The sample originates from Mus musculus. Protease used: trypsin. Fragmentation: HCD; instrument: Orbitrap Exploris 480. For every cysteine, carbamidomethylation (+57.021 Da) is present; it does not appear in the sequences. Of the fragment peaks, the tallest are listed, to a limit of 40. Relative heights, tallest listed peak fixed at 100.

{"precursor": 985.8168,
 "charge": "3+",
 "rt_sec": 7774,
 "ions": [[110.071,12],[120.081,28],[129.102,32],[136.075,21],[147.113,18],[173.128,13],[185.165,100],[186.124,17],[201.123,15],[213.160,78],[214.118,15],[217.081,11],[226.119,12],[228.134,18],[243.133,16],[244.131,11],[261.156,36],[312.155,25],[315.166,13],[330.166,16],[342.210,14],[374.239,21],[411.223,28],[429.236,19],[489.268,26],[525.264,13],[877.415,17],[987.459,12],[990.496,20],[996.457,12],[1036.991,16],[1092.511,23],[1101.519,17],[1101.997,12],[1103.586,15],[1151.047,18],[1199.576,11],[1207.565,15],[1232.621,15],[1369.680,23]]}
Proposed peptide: VLESINVQMDENTLHEILCEVDLNK
Confidence in the match: 0.99
Alternative assignments: none in contention
Modifications: only the fixed ones; Molecular formula: C125H207N33O45S2; Calculated mass: 2954.4365 Da; Explained intensity: 80%; Cleavages seen: 13 of 24; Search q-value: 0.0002; From protein: Glycerol-3-phosphate dehydrogenase, mitochondrial (Gpd2, Q64521); Taxon: Mus musculus; Observed mass: 2954.429 Da
Ion assignments: 147.113: y1, 261.156: y2, 374.239: y3, 489.268: y4, 877.415: y7, 990.496: y8, 1103.586: y9, 1232.621: y10, 1369.680: y11, 1036.991: y17²⁺, 1207.565: y20²⁺, 213.160: b2, 429.236: b4, 129.102: y1-H2O, 244.131: y2-NH3, 1092.511: y18-NH3²⁺, 411.223: b4-H2O, 185.165: a2, 173.128: internal-SI-CO, 186.124: internal-NV-CO, 201.123: internal-SI, 214.118: internal-NV, 217.081: internal-ES, 228.134: internal-IN, 243.133: internal-LE, 312.155: internal-LES-H2O, 315.166: internal-SIN, 330.166: internal-LES, 110.071: imm H